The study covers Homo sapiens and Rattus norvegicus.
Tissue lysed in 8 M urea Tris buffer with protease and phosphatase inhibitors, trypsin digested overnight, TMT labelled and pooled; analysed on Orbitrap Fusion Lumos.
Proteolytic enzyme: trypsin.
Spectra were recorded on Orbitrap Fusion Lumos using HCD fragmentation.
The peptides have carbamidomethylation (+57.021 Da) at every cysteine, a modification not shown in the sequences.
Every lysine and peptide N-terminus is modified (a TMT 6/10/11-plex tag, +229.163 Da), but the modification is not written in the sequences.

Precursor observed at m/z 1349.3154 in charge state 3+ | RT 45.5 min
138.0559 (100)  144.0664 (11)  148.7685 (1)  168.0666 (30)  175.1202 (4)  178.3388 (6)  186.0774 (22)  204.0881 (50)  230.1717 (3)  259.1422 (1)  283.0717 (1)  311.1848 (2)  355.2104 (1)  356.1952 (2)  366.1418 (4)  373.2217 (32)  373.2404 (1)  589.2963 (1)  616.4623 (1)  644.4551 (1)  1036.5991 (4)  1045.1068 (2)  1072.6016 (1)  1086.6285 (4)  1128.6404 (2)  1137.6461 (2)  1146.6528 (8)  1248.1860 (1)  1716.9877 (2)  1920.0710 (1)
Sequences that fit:
1) GKANSTGTLVITDPTR plus an N-glycan near 1956 Da; its composition is open, taking the precursor as the M+1 isotope peak	fairly confident
Labelled peaks:
138.0559 (100) [oxonium HexNAc fragment]  144.0664 (11) [oxonium HexNAc fragment]  148.7685 (1) [unknown]  168.0666 (30) [oxonium HexNAc-2H2O]  175.1202 (4) [y1]  178.3388 (6) [unknown]  186.0774 (22) [oxonium HexNAc-H2O]  204.0881 (50) [oxonium HexNAc]  230.1717 (3) [whole tag]  259.1422 (1) [y2-NH3]  283.0717 (1) [unknown]  311.1848 (2) [unknown]  355.2104 (1) [y3-H2O]  356.1952 (2) [y3-NH3]  366.1418 (4) [oxonium HexHexNAc]  373.2217 (32) [y3]  373.2404 (1) [unknown]  589.2963 (1) [y5]  616.4623 (1) [a2]  644.4551 (1) [b2]  1036.5991 (4) [unknown]  1045.1068 (2) [Y0²⁺]  1072.6016 (1) [y10]  1086.6285 (4) [unknown]  1128.6404 (2) [unknown]  1137.6461 (2) [unknown]  1146.6528 (8) [Y1²⁺]  1248.1860 (1) [Y2²⁺]  1716.9877 (2) [b13]  1920.0710 (1) [unknown]